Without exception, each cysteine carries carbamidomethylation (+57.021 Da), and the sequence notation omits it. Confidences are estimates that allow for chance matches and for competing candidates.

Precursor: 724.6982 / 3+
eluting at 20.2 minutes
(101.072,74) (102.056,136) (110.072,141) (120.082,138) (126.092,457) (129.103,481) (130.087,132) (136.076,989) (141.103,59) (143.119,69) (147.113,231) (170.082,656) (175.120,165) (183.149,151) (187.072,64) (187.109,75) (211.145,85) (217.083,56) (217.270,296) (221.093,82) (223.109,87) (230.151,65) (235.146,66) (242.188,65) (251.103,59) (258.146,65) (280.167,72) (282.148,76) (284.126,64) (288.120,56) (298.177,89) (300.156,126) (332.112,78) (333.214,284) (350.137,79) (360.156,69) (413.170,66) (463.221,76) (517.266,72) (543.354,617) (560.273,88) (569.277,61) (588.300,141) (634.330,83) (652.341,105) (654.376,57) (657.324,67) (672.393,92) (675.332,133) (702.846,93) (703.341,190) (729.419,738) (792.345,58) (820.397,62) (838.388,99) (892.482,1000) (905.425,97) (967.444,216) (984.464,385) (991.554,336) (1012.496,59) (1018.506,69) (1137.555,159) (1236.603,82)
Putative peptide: TKSEAASYEK[+86.0004]VYGEPISVK (99%)
Elemental formula: C96H150N22O35
Mass error: +4.3 ppm
Intensity explained: 63%
Cleavages seen: 13 of 18
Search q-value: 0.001
Measured neutral mass: 2171.073 Da
Residues whose order the peaks leave open: T1-K2, S3-A5, P15-I16, S17-V18
Ion assignments: 102.056 is immonium E, 129.103 is y1-H2O, 130.087 is y1-NH3, 136.076 is immonium Y, 147.113 is y1, 183.149 is internal-PI-CO, 187.072 is internal-GE, 187.109 is internal-SV, 211.145 is internal-PI, 217.083 is internal-SE, 221.093 is internal-YG, 223.109 is internal-SY-CO, 230.151 is b2, 251.103 is internal-SY, 280.167 is internal-PIS-H2O, 284.126 is internal-GEP, 288.120 is internal-SEA, 298.177 is internal-PIS, 300.156 is b3-NH3, 333.214 is y3, 350.137 is internal-YGE, 517.266 is b5, 543.354 is y5, 588.300 is b6, 654.376 is y6-H2O, 657.324 is b7-H2O, 672.393 is y6, 675.332 is b7, 729.419 is y7, 820.397 is b8-H2O, 838.388 is b8, 892.482 is y8, 967.444 is b9, 991.554 is y9

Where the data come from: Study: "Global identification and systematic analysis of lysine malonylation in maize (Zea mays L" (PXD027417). organism=Zea mays. The sample: strain: Qingnong-11; material: young leaves; time: four-leaf stage; setting: greenhouse, 25 °C; extract: anti-malonyllysine antibody enrichment of tryptic peptides. The enzyme used for digestion was trypsin. Fragmentation was carried out by HCD, with Q Exactive Plus as the instrument.